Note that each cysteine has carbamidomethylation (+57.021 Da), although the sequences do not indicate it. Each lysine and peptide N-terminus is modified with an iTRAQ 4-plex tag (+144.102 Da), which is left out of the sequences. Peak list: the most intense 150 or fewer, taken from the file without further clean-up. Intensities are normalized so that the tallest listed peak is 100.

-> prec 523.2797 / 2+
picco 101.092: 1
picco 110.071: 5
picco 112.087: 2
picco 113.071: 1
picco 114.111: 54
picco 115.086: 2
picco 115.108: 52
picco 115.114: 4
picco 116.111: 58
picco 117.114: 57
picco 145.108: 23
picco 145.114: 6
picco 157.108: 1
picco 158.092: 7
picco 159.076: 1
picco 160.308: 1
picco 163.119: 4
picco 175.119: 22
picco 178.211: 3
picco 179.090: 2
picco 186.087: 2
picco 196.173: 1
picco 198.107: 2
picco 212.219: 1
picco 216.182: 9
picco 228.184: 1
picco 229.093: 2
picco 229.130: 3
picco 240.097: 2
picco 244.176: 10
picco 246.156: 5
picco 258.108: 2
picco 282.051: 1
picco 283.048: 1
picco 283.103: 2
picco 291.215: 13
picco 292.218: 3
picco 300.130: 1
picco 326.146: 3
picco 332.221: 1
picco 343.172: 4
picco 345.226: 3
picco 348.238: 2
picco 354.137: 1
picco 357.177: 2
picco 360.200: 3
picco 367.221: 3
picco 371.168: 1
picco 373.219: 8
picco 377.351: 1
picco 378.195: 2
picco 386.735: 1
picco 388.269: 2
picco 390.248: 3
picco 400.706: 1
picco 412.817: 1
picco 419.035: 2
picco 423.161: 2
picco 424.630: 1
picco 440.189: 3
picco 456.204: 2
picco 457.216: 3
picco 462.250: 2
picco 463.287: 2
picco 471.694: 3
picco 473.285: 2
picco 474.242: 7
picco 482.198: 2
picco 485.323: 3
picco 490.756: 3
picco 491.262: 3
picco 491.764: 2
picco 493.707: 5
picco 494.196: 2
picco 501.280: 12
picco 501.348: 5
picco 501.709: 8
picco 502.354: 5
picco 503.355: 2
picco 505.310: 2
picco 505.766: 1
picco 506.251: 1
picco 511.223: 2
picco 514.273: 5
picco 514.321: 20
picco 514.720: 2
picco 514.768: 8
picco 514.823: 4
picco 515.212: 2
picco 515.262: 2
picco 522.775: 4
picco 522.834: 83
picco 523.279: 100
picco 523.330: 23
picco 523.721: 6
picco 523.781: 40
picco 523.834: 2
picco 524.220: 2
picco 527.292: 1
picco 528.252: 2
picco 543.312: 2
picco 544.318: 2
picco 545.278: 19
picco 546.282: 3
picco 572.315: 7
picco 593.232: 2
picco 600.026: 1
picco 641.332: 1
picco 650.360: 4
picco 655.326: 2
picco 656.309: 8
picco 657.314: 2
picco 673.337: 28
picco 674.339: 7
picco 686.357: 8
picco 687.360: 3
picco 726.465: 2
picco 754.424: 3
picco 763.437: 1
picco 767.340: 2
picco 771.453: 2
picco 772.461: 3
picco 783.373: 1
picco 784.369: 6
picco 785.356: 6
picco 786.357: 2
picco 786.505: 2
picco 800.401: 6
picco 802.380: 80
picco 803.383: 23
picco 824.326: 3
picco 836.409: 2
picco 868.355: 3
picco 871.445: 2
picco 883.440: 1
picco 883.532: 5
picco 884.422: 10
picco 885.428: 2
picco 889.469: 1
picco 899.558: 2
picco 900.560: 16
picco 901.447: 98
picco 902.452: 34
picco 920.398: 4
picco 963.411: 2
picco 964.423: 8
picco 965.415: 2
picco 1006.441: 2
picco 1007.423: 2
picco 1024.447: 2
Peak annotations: 175.119 (y1 +R), 246.156 (y2 +A), 360.200 (y3 +N), 474.242 (y4 +N), 545.278 (y5 +A), 673.337 (y6 +Q), 802.380 (y7 +E), 244.176 (b1 +V), 373.219 (b2 +E), 501.280 (b3 +Q), 572.315 (b4 +A), 686.357 (b5 +N), 800.401 (b6 +N), 871.445 (b7 +A), 157.108 (y1-H2O), 158.092 (y1-NH3), 229.130 (y2-NH3), 343.172 (y3-NH3), 457.216 (y4-NH3), 528.252 (y5-NH3), 656.309 (y6-NH3), 784.369 (y7-H2O), 785.356 (y7-NH3), 783.373 (b6-NH3), 216.182 (a1), 345.226 (a2), 473.285 (a3), 544.318 (a4), 514.273 (parent-H2O^2+), 514.768 (parent-NH3^2+), 523.279 (parent^2+), 186.087 (internal-AN), 229.093 (internal-NN), 240.097 (internal-EQ-H2O), 258.108 (internal-EQ), 300.130 (internal-ANN), 371.168 (internal-ANNA), 112.087 (imm. R-NH3), 145.108 (cleaved tag), 114.111 (reporter), 115.108 (reporter), 115.114 (reporter), 116.111 (reporter), 117.114 (reporter), 523.781 (parent^2+ isotope), 546.282 (y5 isotope), 657.314 (y6-NH3 isotope), 674.339 (y6 isotope), 687.360 (b5 isotope), 786.357 (y7-NH3 isotope), 803.383 (y7 isotope)
Top hit: VEQANNAR (prob. 99%)
Chemical formula: C39[13C]3H72N15[15N]O15
Calculated mass: 1044.5434 Da
Intensity explained: 59%
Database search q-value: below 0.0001
Protein: Unconventional myosin-VI (Myo6, Q64331)
Measured neutral mass: 1044.545 Da

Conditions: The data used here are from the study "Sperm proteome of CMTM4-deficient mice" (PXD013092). The sample material stems from Mus musculus. Conditions of this sample: material: sperm; itraq mix: Cmtm4 knockout and wild type. Proteolysis: trypsin. Mass spectrometer used: Q Exactive.